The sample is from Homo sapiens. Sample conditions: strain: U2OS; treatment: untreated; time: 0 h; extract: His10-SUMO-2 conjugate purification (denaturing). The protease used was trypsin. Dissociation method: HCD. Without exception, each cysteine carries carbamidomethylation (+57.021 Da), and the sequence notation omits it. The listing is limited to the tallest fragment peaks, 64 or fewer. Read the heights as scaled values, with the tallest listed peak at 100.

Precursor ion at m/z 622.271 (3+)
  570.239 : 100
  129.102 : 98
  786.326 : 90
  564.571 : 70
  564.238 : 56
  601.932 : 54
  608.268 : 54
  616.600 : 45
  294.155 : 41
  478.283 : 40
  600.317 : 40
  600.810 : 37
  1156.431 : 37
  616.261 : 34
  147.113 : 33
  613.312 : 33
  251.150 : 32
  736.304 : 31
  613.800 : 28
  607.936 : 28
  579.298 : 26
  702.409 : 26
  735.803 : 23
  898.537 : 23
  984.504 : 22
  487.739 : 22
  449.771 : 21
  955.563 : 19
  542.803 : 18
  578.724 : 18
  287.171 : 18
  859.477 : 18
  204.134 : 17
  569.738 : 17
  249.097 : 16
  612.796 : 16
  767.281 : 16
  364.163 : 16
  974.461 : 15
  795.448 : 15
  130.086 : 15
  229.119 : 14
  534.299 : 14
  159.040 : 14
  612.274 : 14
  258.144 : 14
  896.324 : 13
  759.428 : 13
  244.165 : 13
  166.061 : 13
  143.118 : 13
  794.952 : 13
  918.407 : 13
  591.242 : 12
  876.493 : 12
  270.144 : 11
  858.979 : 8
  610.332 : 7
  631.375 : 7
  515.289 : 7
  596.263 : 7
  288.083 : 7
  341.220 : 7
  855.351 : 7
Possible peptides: {"(carb)-IHTGEKPYECDQCGK": "very high, 99%"}
Intensity explained: 38% | Cleavages seen: 9 of 14 | From protein: Zinc finger protein ZFP2 (ZFP2, Q6ZN57) | Residues: 403-417 | Precursor neutral mass: 1863.791 Da | Residues the ladder does not order: G4-K6, P7-Y8, C10-Q12
Ions assigned:
- 129.102: a(1)+
- 130.086: y(1)-NH3+
- 147.113: y(1)+
- 204.134: y(2)+
- 294.155: b(2)+
- 364.163: y(3)+
- 570.239: y(14)+++
- 578.724: y(9)++
- 616.261: prec-H2O+++
- 616.600: prec-NH3+++
- 735.803: y(12)++
- 736.304: y(12)++ isotope
- 767.281: y(6)+
- 786.326: y(13)++
- 896.324: y(7)+
- 1156.431: y(9)+